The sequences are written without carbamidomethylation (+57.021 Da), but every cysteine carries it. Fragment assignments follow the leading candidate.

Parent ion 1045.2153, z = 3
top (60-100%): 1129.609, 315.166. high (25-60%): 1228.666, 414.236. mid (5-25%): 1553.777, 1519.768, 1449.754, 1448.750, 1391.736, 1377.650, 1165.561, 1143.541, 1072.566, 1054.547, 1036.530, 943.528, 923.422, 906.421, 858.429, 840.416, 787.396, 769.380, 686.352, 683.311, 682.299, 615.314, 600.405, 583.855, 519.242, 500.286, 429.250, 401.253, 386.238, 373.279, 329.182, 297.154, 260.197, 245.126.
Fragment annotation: 260.197 = y_2 +LK, 373.279 = y_3 +L, 600.405 = y_5 +NI, 943.528 = y_8 +DVE, 1129.609 = y_10 +GE, 1228.666 = y_11 +V, 1391.736 = y_12 +Y, 1448.750 = y_13 +G, 315.166 = b_3 +SLN, 414.236 = b_4 +V, 297.154 = b_3-H2O, 386.238 = a_4, 245.126 = int. PF, 429.250 = int. PFAI, 500.286 = int. PFAIA, 615.314 = int. PFAIAD, 1449.754 = y_13+i
Peptide: SLNVPFAIADATALTEAGYVGEDVENILLK
Estimated confidence: 90%
Molecular formula: C141H225N33O47
Matched intensity: 68%
Backbone bonds with an ion: 10 of 29
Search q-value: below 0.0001
From protein: ATP-dependent Clp protease ATP-binding subunit ClpX (clpX, Q8DUI0)
Organism: Streptococcus mutans
Residues whose order the peaks leave open: S1-N3, P5-A17, G21-E22, D23-E25, N26-I27, L29-K30

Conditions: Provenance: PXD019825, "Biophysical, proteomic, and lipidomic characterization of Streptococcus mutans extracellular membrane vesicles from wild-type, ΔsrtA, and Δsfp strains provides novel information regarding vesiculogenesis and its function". The sample comes from Streptococcus mutans serotype C. Conditions of this sample: material: cytoplasmic membrane; medium: Terleckyj defined medium; genotype: sfp deletion. For digestion, trypsin was used. Instrument of acquisition: Q Exactive HF.